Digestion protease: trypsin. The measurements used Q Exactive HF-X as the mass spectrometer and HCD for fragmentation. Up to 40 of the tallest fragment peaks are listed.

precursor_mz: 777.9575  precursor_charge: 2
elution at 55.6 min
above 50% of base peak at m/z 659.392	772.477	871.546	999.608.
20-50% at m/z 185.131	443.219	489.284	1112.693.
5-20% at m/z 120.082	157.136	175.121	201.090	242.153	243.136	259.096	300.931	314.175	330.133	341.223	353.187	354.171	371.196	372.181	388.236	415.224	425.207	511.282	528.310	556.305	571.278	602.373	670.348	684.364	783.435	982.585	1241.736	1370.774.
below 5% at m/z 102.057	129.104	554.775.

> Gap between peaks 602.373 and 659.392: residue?
Spacing 57.019 -> glycine (G), residue mass 57.021.

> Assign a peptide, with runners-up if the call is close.
LAEELQVIGLTNVR
Confidence: confident

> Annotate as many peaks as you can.
- 102.057: immonium E
- 157.136: a2
- 175.121: y1
- 185.131: b2
- 201.090: internal-AE
- 242.153: internal-LQ
- 243.136: internal-EL
- 259.096: internal-EE
- 314.175: b3
- 330.133: internal-AEE
- 341.223: internal-LQV
- 353.187: internal-ELQ-18
- 354.171: internal-EEL-18
- 371.196: internal-ELQ
- 372.181: internal-EEL
- 388.236: y3
- 415.224: a4
- 425.207: b4-18
- 443.219: b4
- 489.284: y4
- 528.310: a5
- 556.305: b5
- 602.373: y5
- 659.392: y6
- 684.364: b6
- 772.477: y7
- 783.435: b7
- 871.546: y8
- 982.585: y9-17
- 999.608: y9
- 1112.693: y10
- 1241.736: y11
- 1370.774: y12